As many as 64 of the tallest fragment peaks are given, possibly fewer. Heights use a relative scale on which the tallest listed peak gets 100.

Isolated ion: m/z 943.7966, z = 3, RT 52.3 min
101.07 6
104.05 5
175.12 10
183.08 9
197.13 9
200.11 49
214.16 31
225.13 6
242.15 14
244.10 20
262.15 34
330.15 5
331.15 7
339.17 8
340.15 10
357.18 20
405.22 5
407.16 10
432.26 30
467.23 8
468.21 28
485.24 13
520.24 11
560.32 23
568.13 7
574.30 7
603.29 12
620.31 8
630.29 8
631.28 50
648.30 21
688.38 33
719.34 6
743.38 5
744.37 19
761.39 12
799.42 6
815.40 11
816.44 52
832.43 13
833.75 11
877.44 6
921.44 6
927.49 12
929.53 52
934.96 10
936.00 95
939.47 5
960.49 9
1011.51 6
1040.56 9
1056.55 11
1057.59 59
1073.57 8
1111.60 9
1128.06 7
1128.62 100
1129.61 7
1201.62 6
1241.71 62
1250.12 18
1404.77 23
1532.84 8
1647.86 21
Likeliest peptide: AQMPFGSIESPADDKTFVVDEDRFK
Chance of being right: 0.60
Alternative assignments: something else (0.40)
Neutral mass: 2828.368 Da
Marked peaks: 101.07 is imm(Q) | 104.05 is imm(M) | 183.08 is b2-NH3 | 200.11 is b2 | 331.15 is b3 | 339.17 is y5-NH3++ | 833.75 is y22+++ | 877.44 is y23+++ | 1128.06 is y20++ | 1250.12 is y22++

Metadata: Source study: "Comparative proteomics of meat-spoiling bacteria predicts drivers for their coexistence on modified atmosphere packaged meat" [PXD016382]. Sample details: material: bacterial cells; medium: meat simulation medium; time: exponential growth phase. The digestion used trypsin. Acquisition: HCD on Q Exactive HF-X.